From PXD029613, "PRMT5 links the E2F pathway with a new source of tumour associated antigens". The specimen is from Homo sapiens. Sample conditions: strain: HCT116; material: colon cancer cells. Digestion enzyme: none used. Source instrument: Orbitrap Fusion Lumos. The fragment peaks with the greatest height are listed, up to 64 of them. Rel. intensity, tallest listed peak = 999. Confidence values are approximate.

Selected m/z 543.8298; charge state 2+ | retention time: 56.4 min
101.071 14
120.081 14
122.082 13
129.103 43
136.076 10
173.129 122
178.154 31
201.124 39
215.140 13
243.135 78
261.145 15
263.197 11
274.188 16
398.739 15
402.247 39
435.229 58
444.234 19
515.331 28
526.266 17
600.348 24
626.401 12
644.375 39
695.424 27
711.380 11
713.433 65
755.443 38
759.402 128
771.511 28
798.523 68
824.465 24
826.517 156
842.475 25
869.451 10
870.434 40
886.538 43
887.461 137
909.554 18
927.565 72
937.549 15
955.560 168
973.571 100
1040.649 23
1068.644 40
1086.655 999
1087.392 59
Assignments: 261.145 [y2], 771.511 [y6], 886.538 [y7], 201.124 [b2], 600.348 [b5], 713.433 [b6], 826.517 [b7], 955.560 [b8], 243.135 [y2-H2O], 695.424 [b6-H2O], 937.549 [b8-H2O], 173.129 [a2], 798.523 [a7], 927.565 [a8], 1086.655 [precursor]
Ranked matches:
1. SLDRKLLEL (99%)
Modifications: none
Molecular formula: C48H87N13O15
Calculated mass: 1085.6445 Da
Cleavages seen: 6 of 8
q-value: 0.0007
Source protein: COP9 signalosome complex subunit 5 (COPS5, Q92905)
Residues: 232-240
Observed mass: 1085.645 Da
Stretches of unproven order: S1-L2, R4-K5
Apparently also in the isolation window: SLQDEIQRV (2+), giving 274.188 [y2], 402.247 [y3], 515.331 [y4], 644.375 [y5], 759.402 [y6], 887.461 [y7]